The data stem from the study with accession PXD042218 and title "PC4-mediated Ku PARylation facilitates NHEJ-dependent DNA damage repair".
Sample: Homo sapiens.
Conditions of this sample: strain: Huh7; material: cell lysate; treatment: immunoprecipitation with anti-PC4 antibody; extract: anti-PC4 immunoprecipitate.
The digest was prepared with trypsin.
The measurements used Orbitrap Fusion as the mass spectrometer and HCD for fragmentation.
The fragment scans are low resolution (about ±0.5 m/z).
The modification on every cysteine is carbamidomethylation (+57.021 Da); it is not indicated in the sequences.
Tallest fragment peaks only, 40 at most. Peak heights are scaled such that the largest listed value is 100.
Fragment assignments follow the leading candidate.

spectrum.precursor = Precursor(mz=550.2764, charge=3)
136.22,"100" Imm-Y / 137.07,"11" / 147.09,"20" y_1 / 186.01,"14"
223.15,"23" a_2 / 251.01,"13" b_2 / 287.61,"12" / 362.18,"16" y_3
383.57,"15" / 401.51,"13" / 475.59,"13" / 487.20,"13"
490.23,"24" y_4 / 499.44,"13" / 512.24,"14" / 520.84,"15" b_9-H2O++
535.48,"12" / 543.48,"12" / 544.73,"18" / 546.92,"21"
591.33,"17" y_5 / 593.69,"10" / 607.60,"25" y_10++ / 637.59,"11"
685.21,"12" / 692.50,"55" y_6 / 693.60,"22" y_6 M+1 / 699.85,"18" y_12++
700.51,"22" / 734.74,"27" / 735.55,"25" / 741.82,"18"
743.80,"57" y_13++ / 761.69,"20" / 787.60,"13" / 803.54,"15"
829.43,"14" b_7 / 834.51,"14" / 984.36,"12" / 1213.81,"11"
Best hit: YSGKTEYQTTKTNK
How sure: 0.99
Lower-ranked matches: nothing close
Elemental formula: C71H113N19O26; Precursor mass error: -1.8 ppm; Explained intensity: 52%; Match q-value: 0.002; Protein's organism: Homo sapiens; Observed mass: 1647.807 Da